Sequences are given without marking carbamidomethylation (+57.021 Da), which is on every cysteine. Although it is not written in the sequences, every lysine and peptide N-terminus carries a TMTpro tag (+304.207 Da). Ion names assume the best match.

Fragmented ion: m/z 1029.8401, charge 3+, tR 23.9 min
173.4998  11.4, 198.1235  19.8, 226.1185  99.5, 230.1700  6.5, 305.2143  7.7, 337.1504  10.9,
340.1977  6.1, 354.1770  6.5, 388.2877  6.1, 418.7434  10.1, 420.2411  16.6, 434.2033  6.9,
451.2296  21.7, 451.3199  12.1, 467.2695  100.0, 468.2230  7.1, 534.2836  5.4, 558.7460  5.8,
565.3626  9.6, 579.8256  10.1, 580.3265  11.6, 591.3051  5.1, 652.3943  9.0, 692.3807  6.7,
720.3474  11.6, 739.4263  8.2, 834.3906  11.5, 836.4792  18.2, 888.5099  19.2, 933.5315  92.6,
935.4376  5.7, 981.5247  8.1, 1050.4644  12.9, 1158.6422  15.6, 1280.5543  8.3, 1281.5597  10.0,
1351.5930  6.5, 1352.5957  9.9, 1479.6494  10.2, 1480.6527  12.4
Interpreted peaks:
451.3199	y1
565.3626	y2
652.3943	y3
739.4263	y4
836.4792	y5
418.7434	y5(2+)
933.5315	y6
467.2695	y6(2+)
1158.6422	y8
579.8256	y8(2+)
692.3807	y10(2+)
420.2411	b1
534.2836	b3
591.3051	b4
720.3474	b5
834.3906	b6
935.4376	b7
1050.4644	b8
1280.5543	b10
1351.5930	b11
1479.6494	b12
198.1235	QP-CO internal
226.1185	QP internal
354.1770	QPQ internal
451.2296	QPQP internal
305.2143	cleaved tag
580.3265	y8(2+) iso1
1281.5597	b10 iso1
1352.5957	b11 iso1
1480.6527	b12 iso1
Hits:
1. DGGGENTDTEAQPQPQPQPPSSNK, probability 99%
Precursor mass error: -1.7 ppm
Cleavages seen: 18 of 23
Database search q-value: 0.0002
Stretches of unproven order: T9-E10, P13-Q14, P15-Q16, P17-Q18

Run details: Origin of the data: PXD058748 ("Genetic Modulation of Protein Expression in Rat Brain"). The biological material was derived from Rattus norvegicus. Protease used: trypsin. Peptides were fragmented with HCD and the spectra were recorded on Orbitrap Fusion.